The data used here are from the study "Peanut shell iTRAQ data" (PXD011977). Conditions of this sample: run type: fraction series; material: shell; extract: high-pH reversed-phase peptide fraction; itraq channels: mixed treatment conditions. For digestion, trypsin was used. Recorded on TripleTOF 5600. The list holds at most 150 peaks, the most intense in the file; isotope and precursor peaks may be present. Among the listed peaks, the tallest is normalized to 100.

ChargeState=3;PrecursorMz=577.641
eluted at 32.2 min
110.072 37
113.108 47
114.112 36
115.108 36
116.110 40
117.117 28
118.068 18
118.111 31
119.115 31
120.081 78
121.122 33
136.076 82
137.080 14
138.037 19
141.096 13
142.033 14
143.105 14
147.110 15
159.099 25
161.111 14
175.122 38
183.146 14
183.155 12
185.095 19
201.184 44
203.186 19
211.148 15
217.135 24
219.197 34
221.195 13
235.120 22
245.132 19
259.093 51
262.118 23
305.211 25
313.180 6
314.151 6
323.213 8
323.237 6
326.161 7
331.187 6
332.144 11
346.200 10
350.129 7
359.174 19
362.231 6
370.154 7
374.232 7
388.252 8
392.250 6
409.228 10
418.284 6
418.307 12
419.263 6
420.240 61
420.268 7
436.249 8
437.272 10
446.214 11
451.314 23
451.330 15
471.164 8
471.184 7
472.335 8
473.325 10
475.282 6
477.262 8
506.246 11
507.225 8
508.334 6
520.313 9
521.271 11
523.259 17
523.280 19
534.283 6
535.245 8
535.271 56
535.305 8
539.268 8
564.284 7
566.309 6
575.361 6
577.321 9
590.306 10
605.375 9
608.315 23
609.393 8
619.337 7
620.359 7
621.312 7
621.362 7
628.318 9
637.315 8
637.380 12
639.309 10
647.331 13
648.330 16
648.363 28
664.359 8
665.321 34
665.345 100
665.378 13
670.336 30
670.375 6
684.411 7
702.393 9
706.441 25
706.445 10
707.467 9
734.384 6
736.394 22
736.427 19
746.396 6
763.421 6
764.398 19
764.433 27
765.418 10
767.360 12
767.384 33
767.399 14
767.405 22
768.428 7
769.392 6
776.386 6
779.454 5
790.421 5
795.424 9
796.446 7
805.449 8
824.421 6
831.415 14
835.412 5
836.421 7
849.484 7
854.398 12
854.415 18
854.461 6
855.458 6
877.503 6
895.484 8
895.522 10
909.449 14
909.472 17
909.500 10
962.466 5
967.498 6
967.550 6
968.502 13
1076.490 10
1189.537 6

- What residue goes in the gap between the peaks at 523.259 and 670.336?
  Here the gap is 147.077, a match for phenylalanine (F) with its residue mass of 147.068.

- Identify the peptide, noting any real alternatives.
  [iTRAQ8plex]-DTSGVLSPFNFSR, 99%

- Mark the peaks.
  665.345 → b4
420.240 → b1
113.108 → reporter
116.110 → reporter
175.122 → y1
114.112 → reporter
115.108 → reporter
121.122 → reporter
767.384 → y6
119.115 → reporter
118.111 → reporter
670.336 → y5
117.117 → reporter
305.211 → intact tag
608.315 → b3
359.174 → internal-PFN
764.398 → b5
854.415 → y7
523.259 → y4
647.331 → b4-H2O
409.228 → y3
590.306 → b3-H2O
836.421 → y7-H2O
746.396 → b5-H2O
392.250 → a1
967.498 → y8
877.503 → b6

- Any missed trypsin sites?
  No.